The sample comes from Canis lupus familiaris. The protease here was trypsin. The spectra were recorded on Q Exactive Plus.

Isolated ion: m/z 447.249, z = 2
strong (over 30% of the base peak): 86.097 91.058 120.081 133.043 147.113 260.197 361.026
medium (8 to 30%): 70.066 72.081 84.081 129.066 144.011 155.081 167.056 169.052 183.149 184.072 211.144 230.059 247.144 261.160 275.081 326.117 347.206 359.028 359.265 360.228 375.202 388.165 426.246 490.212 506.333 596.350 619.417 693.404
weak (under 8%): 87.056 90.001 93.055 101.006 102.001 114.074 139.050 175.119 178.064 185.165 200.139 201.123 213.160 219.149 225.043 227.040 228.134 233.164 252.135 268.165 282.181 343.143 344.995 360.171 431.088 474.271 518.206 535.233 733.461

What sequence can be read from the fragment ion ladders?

The precursor ion (m/z 447.249, charge 2+) has a neutral mass of 892.483 Da.

Start at 19.018 (water plus a proton) and follow the y series from the C-terminus:
y1 147.113: +128.095 = K
y2 260.197: +113.084 = L/I
y3 359.265: +99.068 = V
y4 506.333: +147.068 = F
y5 619.417: +113.084 = L/I
y6 733.461: +114.044 = N
Difference between MH+ and the last y ion: 160.03 = C(+57.02)

b series, N-terminal end first, starting from the mass of a proton (1.007):
b2 275.081: +274.074 = a gap that may be C(+57.02) + N (this step gives no order)
b3 388.165: +113.084 = L/I
b4 535.233: +147.068 = F
End of the b ladder to MH+ - H2O: 340.25 = residues left unassigned

C[+57.0215]NLFVLK is the matched peptide, and its calculated mass is 892.484 Da. The steps do not tell L from I, so the letters chosen there are not shown by the ladders.

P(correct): 99%
Annotated peaks: 72.081 [imm V], 84.081 [imm K-NH3], 86.097 [imm L/I], 87.056 [imm N], 120.081 [imm F], 133.043 [a1], 147.113 [y1], 185.165 [int(VL-CO)], 200.139 [int(NL-CO)], 213.160 [int(VL)], 219.149 [int(FV-CO)], 228.134 [int(NL)], 233.164 [int(LF-CO)], 247.144 [int(FV)], 260.197 [y2], 261.160 [int(LF)], 275.081 [b2], 359.265 [y3], 360.171 [a3], 360.228 [int(LFV)], 375.202 [int(NLF)], 388.165 [b3], 474.271 [int(NLFV)], 506.333 [y4], 518.206 [b4-NH3], 535.233 [b4], 619.417 [y5], 733.461 [y6]